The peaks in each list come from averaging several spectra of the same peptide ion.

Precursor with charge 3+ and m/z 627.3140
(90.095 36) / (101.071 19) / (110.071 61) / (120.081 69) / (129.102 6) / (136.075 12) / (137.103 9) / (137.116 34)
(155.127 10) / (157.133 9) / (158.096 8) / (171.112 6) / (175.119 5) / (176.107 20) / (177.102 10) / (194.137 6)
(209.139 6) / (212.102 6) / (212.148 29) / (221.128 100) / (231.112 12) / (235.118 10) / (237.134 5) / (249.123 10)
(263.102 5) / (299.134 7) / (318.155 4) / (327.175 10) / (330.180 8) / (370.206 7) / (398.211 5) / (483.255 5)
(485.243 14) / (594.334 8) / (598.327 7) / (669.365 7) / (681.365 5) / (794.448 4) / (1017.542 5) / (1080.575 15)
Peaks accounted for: 155.127 is y1 | 212.148 is y2 | 327.175 is y3 | 398.211 is y4 | 485.243 is y5 | 598.327 is y6 | 669.365 is y7 | 1080.575 is y11 | 249.123 is b2 | 137.116 is y1-H2O | 194.137 is y2-H2O | 483.255 is y10-H2O++ | 231.112 is b2-H2O | 221.128 is a2 | 212.102 is int(PN) | 235.118 is int(HP) | 263.102 is int(FD) | 299.134 is int(PNS) | 110.071 is imm H | 120.081 is imm F
Shortlist:
1. TFDTPTHPNSLALSADGK(+8) [99%]
Modifications: a heavy SILAC label on K18; From protein: Uncharacterized protein YncE (yncE, P76116); Residues: 309-326; Order not shown by the fragments: T1-F2, D3-H7, P8-L11

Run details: The sample derives from Escherichia coli. For these spectra the fragmentation method was HCD.